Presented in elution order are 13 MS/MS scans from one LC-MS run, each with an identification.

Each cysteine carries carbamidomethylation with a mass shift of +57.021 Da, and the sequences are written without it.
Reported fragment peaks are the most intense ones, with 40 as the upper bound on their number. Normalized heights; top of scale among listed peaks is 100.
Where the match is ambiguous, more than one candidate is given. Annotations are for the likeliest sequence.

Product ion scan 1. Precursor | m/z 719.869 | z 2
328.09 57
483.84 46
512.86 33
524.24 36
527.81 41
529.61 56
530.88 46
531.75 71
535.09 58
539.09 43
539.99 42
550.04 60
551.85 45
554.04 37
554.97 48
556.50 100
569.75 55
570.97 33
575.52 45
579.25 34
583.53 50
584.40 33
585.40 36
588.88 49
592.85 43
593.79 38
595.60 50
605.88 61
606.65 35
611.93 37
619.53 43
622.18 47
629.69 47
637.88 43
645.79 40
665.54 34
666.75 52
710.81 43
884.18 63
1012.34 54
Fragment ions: y7 884.18, y8 +Q 1012.34, y10++ +VV 605.88, b3 +EVV 328.09, b5 +VQ 554.97, precursor-H2O++ 710.81
Best candidate: EVVVQGEHEEKR
Reliability: 0.90
Chemical formula: C60H99N19O22
Monoisotopic mass: 1437.7212 Da
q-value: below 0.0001

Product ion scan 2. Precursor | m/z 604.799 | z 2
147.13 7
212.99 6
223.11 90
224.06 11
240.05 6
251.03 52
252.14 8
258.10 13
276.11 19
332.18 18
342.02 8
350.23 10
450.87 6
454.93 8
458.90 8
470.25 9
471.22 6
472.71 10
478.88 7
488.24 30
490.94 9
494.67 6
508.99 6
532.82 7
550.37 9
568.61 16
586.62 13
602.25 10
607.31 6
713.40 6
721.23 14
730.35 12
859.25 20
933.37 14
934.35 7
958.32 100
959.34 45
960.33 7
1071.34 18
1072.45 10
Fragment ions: y1 +K 147.13, y2 +E 276.11, y4 +PD 488.24, y5 +N 602.25, y6 +Q 730.35, y7 +E 859.25, y8 +V 958.32, y9 +I 1071.34, b2 +HI 251.03, b3 +V 350.23, b5 +EQ 607.31, b6 +N 721.23, b8 +PD 933.37, y2-H2O 258.10, y4-H2O 470.25, y6-NH3 713.40, b3-H2O 332.18, a2 223.11, b8 13C 934.35, y8 13C 959.34, y9 13C 1072.45
Best candidate: HIVEQNPDEK
Reliability: 0.99
Chemical formula: C51H81N15O19
Monoisotopic mass: 1207.5833 Da
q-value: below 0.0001

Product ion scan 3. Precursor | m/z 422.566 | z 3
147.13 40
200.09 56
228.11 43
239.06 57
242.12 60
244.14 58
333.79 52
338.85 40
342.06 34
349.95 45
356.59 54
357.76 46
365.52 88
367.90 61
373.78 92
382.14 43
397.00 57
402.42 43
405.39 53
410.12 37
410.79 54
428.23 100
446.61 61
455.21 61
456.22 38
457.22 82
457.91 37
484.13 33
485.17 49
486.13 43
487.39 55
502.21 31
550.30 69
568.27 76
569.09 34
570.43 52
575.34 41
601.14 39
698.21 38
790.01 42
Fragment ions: y1 +K 147.13, y4 +QVQ 502.21, y5 +V 601.14, y6 +P 698.21, y6++ 349.95, b2 +TH 239.06, b4 +ES 455.21, b4++ 228.11, b5 +L 568.27, b8++ +PVQ 446.61, b5 13C 569.09
Best candidate: THESLPVQVQK
Reliability: 0.99
Chemical formula: C55H92N16O18
Monoisotopic mass: 1264.6776 Da
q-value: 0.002

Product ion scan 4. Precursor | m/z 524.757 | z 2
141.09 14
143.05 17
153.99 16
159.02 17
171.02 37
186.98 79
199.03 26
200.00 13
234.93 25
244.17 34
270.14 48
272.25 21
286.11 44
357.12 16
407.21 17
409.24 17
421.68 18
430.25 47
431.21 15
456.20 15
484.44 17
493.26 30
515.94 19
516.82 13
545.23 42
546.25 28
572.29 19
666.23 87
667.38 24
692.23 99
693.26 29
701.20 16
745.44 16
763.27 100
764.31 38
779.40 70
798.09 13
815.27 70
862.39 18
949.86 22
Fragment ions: y2 +PR 272.25, y4 +GT 430.25, y5 +D 545.23, y6 +F 692.23, y7 +A 763.27, y8 +V 862.39, b2 +GE 186.98, b3 +V 286.11, b4 +A 357.12, a2 159.02, precursor-H2O++ 515.94, y4 13C 431.21, y6 13C 693.26, y7 13C 764.31
Best candidate: GEVAFDGTPR
Reliability: 0.99
Chemical formula: C45H69N13O16
Monoisotopic mass: 1047.4985 Da
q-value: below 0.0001

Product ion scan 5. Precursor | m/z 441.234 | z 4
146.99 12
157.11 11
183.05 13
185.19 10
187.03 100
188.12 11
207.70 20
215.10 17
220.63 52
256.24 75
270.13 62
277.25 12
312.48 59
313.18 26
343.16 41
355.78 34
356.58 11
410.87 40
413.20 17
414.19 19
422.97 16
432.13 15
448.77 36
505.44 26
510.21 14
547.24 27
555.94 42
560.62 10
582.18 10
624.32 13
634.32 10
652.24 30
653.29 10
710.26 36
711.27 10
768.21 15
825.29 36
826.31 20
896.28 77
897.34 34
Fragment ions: y1 +K 146.99, y3 +RE 432.13, y4 +D 547.24, y5 +Y 710.26, y5++ 355.78, y6 +D 825.29, y6++ 413.20, y7 +A 896.28, y7++ 448.77, y8++ +I 505.44, y9++ +T 555.94, b2 +GE 187.03, b3 +R 343.16, b5++ +VP 270.13, b6 +L 652.24, b6-H2O 634.32, a6 624.32, y3-H2O or a4 414.19, b6 13C 653.29, y5 13C 711.27, y6 13C 826.31, y7 13C 897.34
Best candidate: GERVPLTIADYDREK
Reliability: 0.99
Chemical formula: C76H124N22O26
Monoisotopic mass: 1760.9057 Da
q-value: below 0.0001

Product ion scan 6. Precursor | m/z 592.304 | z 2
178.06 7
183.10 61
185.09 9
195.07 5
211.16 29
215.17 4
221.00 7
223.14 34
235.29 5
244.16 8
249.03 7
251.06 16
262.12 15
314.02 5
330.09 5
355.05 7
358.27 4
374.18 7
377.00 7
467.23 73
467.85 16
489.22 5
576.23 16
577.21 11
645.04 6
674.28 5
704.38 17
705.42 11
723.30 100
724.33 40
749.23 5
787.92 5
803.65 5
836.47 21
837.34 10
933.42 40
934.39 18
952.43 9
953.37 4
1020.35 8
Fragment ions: y3 +NIK 374.18, y4 +D 489.22, y5 +S 576.23, y6 +F 723.30, y7 +I 836.47, y8 +P 933.42, y8++ 467.23, b2 +YS 251.06, b3-H2O 330.09, a2 223.14, y9 or b9-NH3 1020.35, y6 13C 724.33, y7 13C 837.34, y8 13C 934.39
Best candidate: YSPIFSDNIK
Reliability: 0.99
Chemical formula: C55H82N12O17
Monoisotopic mass: 1182.5921 Da
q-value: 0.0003

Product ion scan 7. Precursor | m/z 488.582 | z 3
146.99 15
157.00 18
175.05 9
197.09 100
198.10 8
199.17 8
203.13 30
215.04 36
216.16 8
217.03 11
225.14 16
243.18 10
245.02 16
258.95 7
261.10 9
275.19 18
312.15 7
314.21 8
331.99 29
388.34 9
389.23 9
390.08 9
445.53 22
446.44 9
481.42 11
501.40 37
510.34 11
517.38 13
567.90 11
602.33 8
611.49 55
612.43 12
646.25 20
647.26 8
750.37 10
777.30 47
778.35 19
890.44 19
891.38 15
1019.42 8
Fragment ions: y1 +K 146.99, y2 +K 275.19, y3 +I 388.34, y4 +E 517.38, y4++ 258.95, y5 +E 646.25, y6 +M 777.30, y6++ 389.23, y7 +L 890.44, y8 +E 1019.42, y8++ 510.34, y9++ +D 567.90, y10++ +S 611.49, b2 +EI 243.18, y8-H2O++ 501.40, y10-H2O++ 602.33, b2-H2O 225.14, b3-H2O 312.15, a2 215.04, y7++ or y11+++ 445.53, y5 13C 647.26, y6 13C 778.35
Best candidate: EISDELMEEIKK
Reliability: 0.99
Chemical formula: C62H106N14O24S
Monoisotopic mass: 1462.7225 Da
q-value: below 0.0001

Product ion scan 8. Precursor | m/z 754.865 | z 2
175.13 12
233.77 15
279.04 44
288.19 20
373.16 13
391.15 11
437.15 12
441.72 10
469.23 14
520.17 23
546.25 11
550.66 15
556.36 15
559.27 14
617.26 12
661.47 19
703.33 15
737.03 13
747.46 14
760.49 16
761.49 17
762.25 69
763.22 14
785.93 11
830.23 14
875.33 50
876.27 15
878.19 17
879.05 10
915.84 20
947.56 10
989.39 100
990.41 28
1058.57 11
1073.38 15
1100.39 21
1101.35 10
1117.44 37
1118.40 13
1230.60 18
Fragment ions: y1 +R 175.13, y2 +I 288.19, y4 +EE 546.25, y6 +TD 762.25, y7 +L 875.33, y8 +N 989.39, y9 +Q 1117.44, y9++ 559.27, y10 +I 1230.60, b2 +YD 279.04, b4 +IQ 520.17, b6 +NL 747.46, b5-NH3 617.26, y6 13C 763.22, y7 13C 876.27, y8 13C 990.41, y9 13C 1118.40
Best candidate: YDIQNLTDEEIR
Reliability: 0.99
Chemical formula: C64H101N17O25
Monoisotopic mass: 1507.7155 Da
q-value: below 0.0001

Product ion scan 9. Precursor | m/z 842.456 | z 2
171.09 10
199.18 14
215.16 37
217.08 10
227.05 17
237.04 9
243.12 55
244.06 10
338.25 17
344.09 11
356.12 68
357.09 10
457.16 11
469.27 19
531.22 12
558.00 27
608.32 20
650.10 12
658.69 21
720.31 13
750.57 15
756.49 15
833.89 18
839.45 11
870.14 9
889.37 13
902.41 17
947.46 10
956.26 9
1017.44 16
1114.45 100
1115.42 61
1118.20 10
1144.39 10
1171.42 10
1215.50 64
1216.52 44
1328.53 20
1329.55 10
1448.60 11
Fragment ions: y8 902.41, y9 +D 1017.44, y10 +P 1114.45, y10++ 558.00, y11 +T 1215.50, y11++ 608.32, y12 +I 1328.53, b2 +EI 243.12, b3 +L 356.12, b4 +I 469.27, b3-H2O 338.25, a2 215.16, b3 13C 357.09, y10 13C 1115.42, y11 13C 1216.52, y12 13C 1329.55
Best candidate: EILITPDSPTEEIVK
Reliability: 0.90
Chemical formula: C75H126N16O27
Monoisotopic mass: 1682.8978 Da
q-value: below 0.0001

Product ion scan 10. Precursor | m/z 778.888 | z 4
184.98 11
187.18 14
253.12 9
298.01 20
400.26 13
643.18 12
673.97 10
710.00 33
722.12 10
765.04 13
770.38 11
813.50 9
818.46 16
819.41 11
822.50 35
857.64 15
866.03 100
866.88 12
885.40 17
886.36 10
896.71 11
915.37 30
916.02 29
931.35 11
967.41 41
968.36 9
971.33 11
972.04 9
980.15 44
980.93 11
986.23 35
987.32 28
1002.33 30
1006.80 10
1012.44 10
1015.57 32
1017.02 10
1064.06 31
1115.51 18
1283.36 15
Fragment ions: y3 +RPK 400.26, y7 818.46, y8 +L 931.35, y9 +A 1002.33, y10 +L 1115.51, y14++ 765.04, y15++ +D 822.50, y16++ +S 866.03, y17++ +V 915.37, y18++ +E 980.15, y19++ +A 1015.57, y20++ +P 1064.06, y20+++ 710.00, b6 770.38, b7 +D 885.40, b8 +T 986.23, b11 +PAE 1283.36, y15-H2O++ 813.50, b7 13C 886.36, b8 13C 987.32
Best candidate: KYDLYSDTPAEVSDDLNALALETTSRPK
Reliability: 0.99
Chemical formula: C135H214N34O50
Monoisotopic mass: 3111.5248 Da
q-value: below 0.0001

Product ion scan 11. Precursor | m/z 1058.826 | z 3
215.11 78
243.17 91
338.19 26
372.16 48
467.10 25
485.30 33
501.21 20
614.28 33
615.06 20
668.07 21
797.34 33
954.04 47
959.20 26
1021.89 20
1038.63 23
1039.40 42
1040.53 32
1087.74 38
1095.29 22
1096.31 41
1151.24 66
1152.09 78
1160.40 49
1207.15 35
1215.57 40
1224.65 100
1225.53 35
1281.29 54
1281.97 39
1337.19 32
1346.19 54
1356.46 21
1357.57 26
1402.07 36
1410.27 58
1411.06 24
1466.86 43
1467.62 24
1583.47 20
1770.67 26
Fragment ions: y6 797.34, y8 +NQ 1039.40, y11 +DTT 1356.46, y15++ 954.04, y18++ +NGI 1096.31, y19++ +Q 1160.40, y20++ +E 1224.65, y21++ +L 1281.29, y23++ +EE 1410.27, y24++ +I 1466.86, b2 +EI 243.17, b4 +IE 485.30, b5 +E 614.28, b3-H2O 338.19, b4-H2O 467.10, b16-NH3++ 959.20, a2 215.11, y8 13C 1040.53
Best candidate: EIIEELEQNGIHWQVDTTNQEDNYTR
Reliability: 0.99
Chemical formula: C135H204N38O51
Monoisotopic mass: 3173.4538 Da
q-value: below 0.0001

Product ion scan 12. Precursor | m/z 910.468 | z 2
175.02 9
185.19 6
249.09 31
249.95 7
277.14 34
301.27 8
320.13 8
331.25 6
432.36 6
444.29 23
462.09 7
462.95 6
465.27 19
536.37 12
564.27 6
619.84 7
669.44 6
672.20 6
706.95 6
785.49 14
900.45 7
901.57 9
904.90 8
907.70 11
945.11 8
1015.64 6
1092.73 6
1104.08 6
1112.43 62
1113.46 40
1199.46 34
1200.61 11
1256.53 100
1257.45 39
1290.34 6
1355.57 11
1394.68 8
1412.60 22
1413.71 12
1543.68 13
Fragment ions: y1 +R 175.02, y4 +GVI 444.29, y6 +ID 672.20, y7 +L 785.49, y8 +D 900.45, y9 +D 1015.64, y10 +P 1112.43, y11 +S 1199.46, y12 +G 1256.53, y13 +V 1355.57, y14 +G 1412.60, y14++ 706.95, y15 +M 1543.68, b2 +YL 277.14, b4 +MG 465.27, b5 +V 564.27, y12-H2O++ 619.84, y13-H2O++ 669.44, y14-H2O 1394.68, a2 249.09, a5 536.37, precursor-H2O++ 901.57, y10 13C 1113.46, y11 13C 1200.61, y12 13C 1257.45, y14 13C 1413.71
Best candidate: YLMGVGSPDDLIDGVIR
Reliability: 0.99
Chemical formula: C80H130N20O26S
Monoisotopic mass: 1818.9186 Da
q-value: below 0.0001

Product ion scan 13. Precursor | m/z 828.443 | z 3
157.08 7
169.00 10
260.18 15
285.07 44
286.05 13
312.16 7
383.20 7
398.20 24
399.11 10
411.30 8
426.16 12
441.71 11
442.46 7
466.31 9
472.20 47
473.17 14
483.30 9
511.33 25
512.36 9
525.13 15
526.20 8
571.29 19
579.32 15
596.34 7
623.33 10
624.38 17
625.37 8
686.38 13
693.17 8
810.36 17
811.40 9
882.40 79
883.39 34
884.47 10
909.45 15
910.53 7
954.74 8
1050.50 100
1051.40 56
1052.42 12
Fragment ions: y2 +IK 260.18, y4 +PD 472.20, y5 +V 571.29, y6 +D 686.38, y8 +PV 882.40, y8++ 441.71, y10 +PA 1050.50, b2 +GV 157.08, b3 +Q 285.07, b4 +L 398.20, b5 +L 511.33, b6 +L 624.38, b8 +DA 810.36, b9 +V 909.45, a5 483.30, a6 596.34, y4 13C 473.17, b5 13C 512.36, b6 13C 625.37, b8 13C 811.40, y8 13C 883.39, b9 13C 910.53, y10 13C 1051.40
Best candidate: GVQLLLDAVVDYM[Oxidation]PAPVDVPDIK
Reliability: 0.99
Chemical formula: C113H183N25O35S
Monoisotopic mass: 2482.3029 Da
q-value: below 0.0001

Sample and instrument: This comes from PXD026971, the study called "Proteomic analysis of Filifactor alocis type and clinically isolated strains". Source organism: Filifactor alocis. Plate-grown cells (FAA, anaerobic, 3 days) suspended in PBS, digested with PreOmics iST kit; nano-LC C18 (EASY-Spray) 110 min gradient, Orbitrap Fusion DDA, HCD ion trap MS/MS; pooled reference sample for Progenesis label-free quantification. Sample conditions: material: cells; medium: fastidious anaerobe agar; time: 3 days; extract: tryptic digest (PreOmics iST). The protease used was trypsin. The spectra come from Orbitrap Fusion, and fragmentation was by HCD. Fragment masses are of low resolution, good to about 0.5 m/z.